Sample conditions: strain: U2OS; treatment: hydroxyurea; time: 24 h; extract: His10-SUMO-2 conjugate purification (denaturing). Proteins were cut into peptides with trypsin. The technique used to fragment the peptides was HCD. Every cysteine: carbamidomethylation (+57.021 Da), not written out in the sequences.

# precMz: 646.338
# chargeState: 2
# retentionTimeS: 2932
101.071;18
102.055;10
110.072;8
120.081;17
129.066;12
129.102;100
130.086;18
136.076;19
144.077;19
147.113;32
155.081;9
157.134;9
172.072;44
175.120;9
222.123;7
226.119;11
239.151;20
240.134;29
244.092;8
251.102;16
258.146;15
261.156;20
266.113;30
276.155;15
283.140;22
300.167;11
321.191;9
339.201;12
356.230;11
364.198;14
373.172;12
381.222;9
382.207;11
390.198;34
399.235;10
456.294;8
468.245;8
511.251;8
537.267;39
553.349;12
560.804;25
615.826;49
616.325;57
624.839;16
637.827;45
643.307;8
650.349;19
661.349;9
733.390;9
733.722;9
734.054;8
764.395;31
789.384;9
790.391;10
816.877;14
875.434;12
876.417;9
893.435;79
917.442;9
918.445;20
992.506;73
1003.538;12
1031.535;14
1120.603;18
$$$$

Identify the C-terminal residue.
Lysine, K.

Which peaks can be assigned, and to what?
{"y1": 147.113, "y2": 276.155, "y3": 390.198, "y4": 537.267, "y5": 650.349, "y6": 764.395, "y7": 893.435, "y8": 992.506, "y9": 1120.603, "y9 2+": 560.804, "b1": 172.072, "b2": 300.167, "b3": 399.235, "y1-H2O": 129.102, "y1-NH3": 130.086, "y2-H2O": 258.146, "y3-NH3": 373.172, "y7-H2O": 875.434, "y7-NH3": 876.417, "b2-NH3": 283.140, "b3-H2O": 381.222, "b3-NH3": 382.207, "b4-NH3": 511.251, "a1": 144.077, "prec-NH3 2+": 637.827, "EN internal": 244.092, "imm Q": 101.071, "imm E": 102.055, "imm F": 120.081}

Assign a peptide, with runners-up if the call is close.
[+43.0058]-QKVENLFNEK
Confidence: very strong, 99%

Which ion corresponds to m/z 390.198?
What appears at m/z 390.198 is y3, namely the last 3 residues (NEK), charge 1+.

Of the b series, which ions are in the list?
b1, b2 and b3.

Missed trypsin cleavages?
Count: 1. Location: after K2.